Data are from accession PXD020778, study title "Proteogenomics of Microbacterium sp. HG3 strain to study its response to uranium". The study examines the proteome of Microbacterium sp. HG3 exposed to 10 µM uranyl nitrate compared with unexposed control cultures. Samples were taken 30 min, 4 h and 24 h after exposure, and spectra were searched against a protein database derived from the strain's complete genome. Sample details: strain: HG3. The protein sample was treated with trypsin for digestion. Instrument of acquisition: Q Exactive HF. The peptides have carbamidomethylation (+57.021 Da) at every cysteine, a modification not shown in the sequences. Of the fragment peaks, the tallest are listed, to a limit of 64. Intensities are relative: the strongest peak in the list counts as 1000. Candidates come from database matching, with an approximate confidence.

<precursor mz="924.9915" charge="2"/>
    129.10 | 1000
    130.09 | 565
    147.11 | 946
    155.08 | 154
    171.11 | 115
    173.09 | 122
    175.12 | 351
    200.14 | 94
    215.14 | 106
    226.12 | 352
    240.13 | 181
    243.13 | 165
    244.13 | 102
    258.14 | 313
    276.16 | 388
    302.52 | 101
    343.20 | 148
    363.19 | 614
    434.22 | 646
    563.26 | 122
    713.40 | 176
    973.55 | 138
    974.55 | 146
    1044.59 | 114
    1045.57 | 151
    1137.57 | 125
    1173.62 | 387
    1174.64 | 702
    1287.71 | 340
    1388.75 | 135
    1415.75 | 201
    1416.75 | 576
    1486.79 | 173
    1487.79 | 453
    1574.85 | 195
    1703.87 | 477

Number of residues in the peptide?
The peptide has 17 residues.

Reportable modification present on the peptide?
None.

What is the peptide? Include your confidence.
ATAVVDRFLAELEASEK
Posterior probability: 99%

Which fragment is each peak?
147.11: y1; 276.16: y2; 363.19: y3; 434.22: y4; 563.26: y5; 173.09: b2; 244.13: b3; 343.20: b4; 713.40: b7; 973.55: b9; 1044.59: b10; 1173.62: b11; 1415.75: b13; 1486.79: b14; 129.10: y1-H2O; 130.09: y1-NH3; 258.14: y2-H2O; 155.08: b2-H2O; 226.12: b3-H2O; 171.11: int(AV); 215.14: int(EL-CO); 243.13: int(EL)